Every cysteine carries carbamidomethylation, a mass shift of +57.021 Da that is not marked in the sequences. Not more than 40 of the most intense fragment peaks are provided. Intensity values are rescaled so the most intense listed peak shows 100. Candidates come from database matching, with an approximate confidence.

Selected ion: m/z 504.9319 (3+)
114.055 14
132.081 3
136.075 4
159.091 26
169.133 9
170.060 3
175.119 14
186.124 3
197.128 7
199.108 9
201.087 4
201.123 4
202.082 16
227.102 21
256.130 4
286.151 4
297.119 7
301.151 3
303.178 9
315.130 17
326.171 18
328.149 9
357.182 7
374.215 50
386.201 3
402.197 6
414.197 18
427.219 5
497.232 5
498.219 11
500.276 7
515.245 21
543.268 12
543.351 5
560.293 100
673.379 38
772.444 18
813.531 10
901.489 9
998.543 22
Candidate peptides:
1. (+42.01)-ASNVTPEVLWAQR (confidence 99%)
Monoisotopic mass: 1511.7732 Da
Bonds covered: 12 of 12
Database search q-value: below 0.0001
Source protein: CS domain-containing protein (SMACR_02474, A0A8S8ZKS4)
Protein positions: 2-14
Organism: Sordaria macrospora
Annotated peaks: 175.119 y1, 303.178 y2, 374.215 y3, 560.293 y4, 673.379 y5, 772.444 y6, 901.489 y7, 998.543 y8, 114.055 b1, 201.087 b2, 315.130 b3, 414.197 b4, 515.245 b5, 286.151 y2-NH3, 543.268 y4-NH3, 297.119 b3-H2O, 497.232 b5-H2O, 498.219 b5-NH3, 386.201 a4, 199.108 int(TP), 201.123 int(VT), 202.082 int(SN), 227.102 int(PE), 301.151 int(SNV), 326.171 int(PEV), 328.149 int(TPE), 402.197 int(SNVT), 427.219 int(VTPE), 159.091 W immonium

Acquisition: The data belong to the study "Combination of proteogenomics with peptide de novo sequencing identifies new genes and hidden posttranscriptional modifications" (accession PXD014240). The biological material was derived from Sordaria macrospora. Recorded for this sample: strain: R19027 (wild type); genotype: wild type; genome: PRJNA391581; material: mycelium; time: 7 days; medium: BMM liquid medium; method: trypsin digestion, pH 8. Cleaved with trypsin.